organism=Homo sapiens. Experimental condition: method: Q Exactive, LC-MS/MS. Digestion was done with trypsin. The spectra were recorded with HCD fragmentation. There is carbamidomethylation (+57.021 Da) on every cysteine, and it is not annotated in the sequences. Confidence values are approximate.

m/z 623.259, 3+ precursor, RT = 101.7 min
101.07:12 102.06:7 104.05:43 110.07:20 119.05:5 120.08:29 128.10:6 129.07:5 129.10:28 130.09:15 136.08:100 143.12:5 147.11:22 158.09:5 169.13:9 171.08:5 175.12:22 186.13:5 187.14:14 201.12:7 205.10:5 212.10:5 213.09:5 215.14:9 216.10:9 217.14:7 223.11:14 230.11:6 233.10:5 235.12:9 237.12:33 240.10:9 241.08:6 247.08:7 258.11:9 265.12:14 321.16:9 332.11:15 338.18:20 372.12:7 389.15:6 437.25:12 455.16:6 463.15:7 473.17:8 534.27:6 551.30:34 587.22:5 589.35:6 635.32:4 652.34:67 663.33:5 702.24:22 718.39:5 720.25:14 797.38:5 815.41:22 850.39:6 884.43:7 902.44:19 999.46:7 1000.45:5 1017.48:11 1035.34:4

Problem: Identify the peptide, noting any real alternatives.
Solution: QEMTDDMDSYTNVYR (0.99)

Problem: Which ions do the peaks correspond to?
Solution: 101.07 -> a1, 102.06 -> imm(E), 104.05 -> imm(M), 136.08 -> imm(Y), 158.09 -> y1-NH3, 175.12 -> y1, 205.10 -> internal MT-CO, 216.10 -> internal TN, 230.11 -> a2, 233.10 -> internal MT, 237.12 -> internal YT-CO, 240.10 -> b2-H2O, 241.08 -> b2-NH3, 247.08 -> internal DM, 258.11 -> b2, 265.12 -> internal YT, 321.16 -> y2-NH3, 332.11 -> internal TDD, 338.18 -> y2, 372.12 -> b3-NH3, 389.15 -> b3, 437.25 -> y3, 463.15 -> internal MTDD, 473.17 -> b4-NH3, 534.27 -> y4-NH3, 551.30 -> y4, 587.22 -> b5-H2O, 635.32 -> y5-NH3, 652.34 -> y5, 702.24 -> b6-H2O, 720.25 -> b6, 815.41 -> y6, 884.43 -> y7-H2O, 902.44 -> y7, 999.46 -> y8-H2O, 1000.45 -> y8-NH3, 1035.34 -> b9-H2O

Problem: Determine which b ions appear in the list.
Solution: b2, b3 and b6.